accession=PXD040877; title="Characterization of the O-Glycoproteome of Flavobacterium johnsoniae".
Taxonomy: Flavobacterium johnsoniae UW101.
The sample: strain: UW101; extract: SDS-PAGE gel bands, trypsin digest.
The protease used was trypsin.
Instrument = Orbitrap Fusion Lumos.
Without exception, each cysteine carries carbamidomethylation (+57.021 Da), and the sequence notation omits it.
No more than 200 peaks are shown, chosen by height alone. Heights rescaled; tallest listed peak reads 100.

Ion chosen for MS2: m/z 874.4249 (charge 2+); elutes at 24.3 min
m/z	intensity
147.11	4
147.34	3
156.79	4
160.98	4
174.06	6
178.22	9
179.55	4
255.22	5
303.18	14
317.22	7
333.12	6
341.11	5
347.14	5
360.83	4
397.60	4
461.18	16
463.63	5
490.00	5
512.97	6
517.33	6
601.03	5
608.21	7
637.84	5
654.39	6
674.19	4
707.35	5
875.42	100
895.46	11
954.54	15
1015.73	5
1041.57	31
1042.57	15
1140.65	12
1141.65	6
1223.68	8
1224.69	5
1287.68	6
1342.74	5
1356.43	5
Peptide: NW[+31.9898]QM[+15.9949]VSGGSVHTVAVK (90%)
Formula: C74H118N22O25S | Error: -0.4 ppm | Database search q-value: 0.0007 | Measured neutral mass: 1746.835 Da | Order not fixed by the main ion series: N1-W2, G7-V10, T12-V13, A14-V15
Marked peaks: 147.11 -> y1; 317.22 -> y3; 333.12 -> b2; 347.14 -> internal-W[+31.9898]Q; 461.18 -> b3; 517.33 -> y5; 608.21 -> b4; 654.39 -> y6; 954.54 -> y10; 1041.57 -> y11; 1042.57 -> y11 isotope; 1140.65 -> y12; 1141.65 -> y12 isotope; 1223.68 -> y13-CH4SO; 1224.69 -> y13-CH4SO isotope; 1287.68 -> y13